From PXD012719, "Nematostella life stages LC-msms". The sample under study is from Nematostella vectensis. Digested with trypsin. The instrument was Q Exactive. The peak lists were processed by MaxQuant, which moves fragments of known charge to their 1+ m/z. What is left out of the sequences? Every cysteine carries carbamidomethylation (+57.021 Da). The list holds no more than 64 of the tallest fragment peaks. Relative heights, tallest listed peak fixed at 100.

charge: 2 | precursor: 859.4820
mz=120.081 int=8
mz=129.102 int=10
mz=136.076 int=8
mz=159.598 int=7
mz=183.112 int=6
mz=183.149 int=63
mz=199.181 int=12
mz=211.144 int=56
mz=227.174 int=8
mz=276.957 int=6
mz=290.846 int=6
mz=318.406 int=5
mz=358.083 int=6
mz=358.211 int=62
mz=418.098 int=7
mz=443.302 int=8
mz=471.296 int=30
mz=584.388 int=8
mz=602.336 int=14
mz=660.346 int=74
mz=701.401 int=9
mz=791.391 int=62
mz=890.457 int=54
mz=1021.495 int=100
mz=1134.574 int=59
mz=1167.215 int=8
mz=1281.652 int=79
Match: ILPLFIMVMPGMISR
Match confidence: 99%
Calculated mass: 1716.9493 Da | Mass error: +0.1 ppm | Explained intensity: 90% | Backbone bonds with an ion: 7 of 14 | Protein match: Uncharacterized protein (NEMVEDRAFT_v1g60477, A7RQP6) | Species: Nematostella vectensis | Measured neutral mass: 1716.949 Da | Residues whose order the peaks leave open: P3-L4, P10-R15
Assigned peaks: 120.081 (imm F), 183.149 (internal LP-CO), 199.181 (a2+), 211.144 (internal LP), 227.174 (b2+), 358.211 (y3-NH3+), 471.296 (internal LPLF), 584.388 (b5+), 602.336 (internal PLFIM), 660.346 (y6+), 701.401 (internal PLFIMV), 791.391 (y7+), 890.457 (y8+), 1021.495 (y9+), 1134.574 (y10+), 1281.652 (y11+)